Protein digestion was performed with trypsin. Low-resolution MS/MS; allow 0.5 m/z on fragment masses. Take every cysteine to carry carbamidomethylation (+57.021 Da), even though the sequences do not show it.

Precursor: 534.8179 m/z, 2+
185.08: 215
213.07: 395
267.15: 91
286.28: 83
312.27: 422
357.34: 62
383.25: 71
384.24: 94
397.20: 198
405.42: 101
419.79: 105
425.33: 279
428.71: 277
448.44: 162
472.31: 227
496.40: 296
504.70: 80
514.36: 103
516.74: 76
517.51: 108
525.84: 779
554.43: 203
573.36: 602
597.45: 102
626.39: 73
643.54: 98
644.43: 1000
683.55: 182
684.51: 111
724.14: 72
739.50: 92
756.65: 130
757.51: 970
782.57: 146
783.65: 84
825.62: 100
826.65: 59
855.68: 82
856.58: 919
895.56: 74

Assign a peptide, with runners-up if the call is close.
VLVIATDTAR[Label:13C(6)15N(4)] 99%

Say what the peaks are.
185.08 [y1+], 213.07 [b2+], 312.27 [b3+], 357.34 [y3+], 419.79 [y8-H2O++], 425.33 [b4+], 428.71 [y8++], 472.31 [y4+], 496.40 [b5+], 525.84 [precursor-H2O++], 573.36 [y5+], 597.45 [b6+], 626.39 [y6-H2O+], 644.43 [y6+], 757.51 [y7+], 856.58 [y8+]

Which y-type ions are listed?
y1, y3, y4, y5, y6, y7 and y8.

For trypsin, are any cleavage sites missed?
Count: 0.

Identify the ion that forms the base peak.
The signal at m/z 644.43 corresponds to y6+, namely the last 6 residues (ATDTAR), charge 1+.